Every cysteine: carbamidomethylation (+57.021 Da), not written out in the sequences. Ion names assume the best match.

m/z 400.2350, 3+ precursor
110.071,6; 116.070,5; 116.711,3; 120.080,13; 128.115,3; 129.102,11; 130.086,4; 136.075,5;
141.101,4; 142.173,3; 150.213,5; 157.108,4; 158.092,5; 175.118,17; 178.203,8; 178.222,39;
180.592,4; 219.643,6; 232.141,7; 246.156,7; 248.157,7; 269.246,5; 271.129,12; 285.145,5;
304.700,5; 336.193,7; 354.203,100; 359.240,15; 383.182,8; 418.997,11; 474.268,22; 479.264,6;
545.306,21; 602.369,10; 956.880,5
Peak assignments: y(1) 175.118 | y(2) 246.156 | y(3) 359.240 | y(4) 474.268 | y(5) 545.306 | y(1)-H2O 157.108 | a(2) 158.092
Peptide candidates:
* QGK(+114.04)LLADLAR (confidence 0.95)
Modifications: a diglycine remnant of ubiquitin on K3
Calculated monoisotopic mass: 1197.6830 Da
Error: +0.2 ppm
Matched intensity: 23%
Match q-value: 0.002
Taxon: Homo sapiens

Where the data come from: The sample was taken from Homo sapiens. Experimental condition: strain: HEK293T; material: cells; genotype: mysterin RING finger mutant (H4014N) overexpression; extract: K-ε-GG ubiquitin remnant peptide enrichment. Digest: trypsin. The instrument was Orbitrap Fusion Lumos, and the fragmentation method was HCD.